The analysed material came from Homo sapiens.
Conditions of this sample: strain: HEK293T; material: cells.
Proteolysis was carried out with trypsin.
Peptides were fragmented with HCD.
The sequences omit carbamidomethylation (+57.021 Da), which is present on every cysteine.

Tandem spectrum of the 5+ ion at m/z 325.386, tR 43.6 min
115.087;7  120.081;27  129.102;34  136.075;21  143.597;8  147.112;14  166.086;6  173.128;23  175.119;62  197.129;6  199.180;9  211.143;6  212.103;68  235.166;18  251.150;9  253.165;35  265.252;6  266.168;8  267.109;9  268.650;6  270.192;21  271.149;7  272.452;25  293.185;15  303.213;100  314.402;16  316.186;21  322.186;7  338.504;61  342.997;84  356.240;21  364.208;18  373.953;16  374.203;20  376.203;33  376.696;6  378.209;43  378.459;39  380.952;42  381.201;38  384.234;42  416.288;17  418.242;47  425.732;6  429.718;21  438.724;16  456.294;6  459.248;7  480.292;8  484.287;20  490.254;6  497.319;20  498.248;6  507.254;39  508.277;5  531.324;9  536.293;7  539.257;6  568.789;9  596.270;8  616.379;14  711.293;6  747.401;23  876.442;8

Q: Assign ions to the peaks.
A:
143.60,y2-NH3++
175.12,y1
251.15,internal LH
253.17,b2-NH3
266.17,y4++
267.11,internal HE
270.19,b2
271.15,internal RN
303.21,y2
338.50,y8+++
356.24,a3
374.20,y6++
376.20,y9+++
384.23,b3
418.24,y3
429.72,y7-H2O++
438.72,y7++
480.29,b4-NH3
497.32,b4
498.25,y8-H2O++
507.25,y8++
531.32,y4
747.40,y6
876.44,y7

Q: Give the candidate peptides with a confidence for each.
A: LRNILHESEIDKR
Match confidence: near certain

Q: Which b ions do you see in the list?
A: b2, b3 and b4.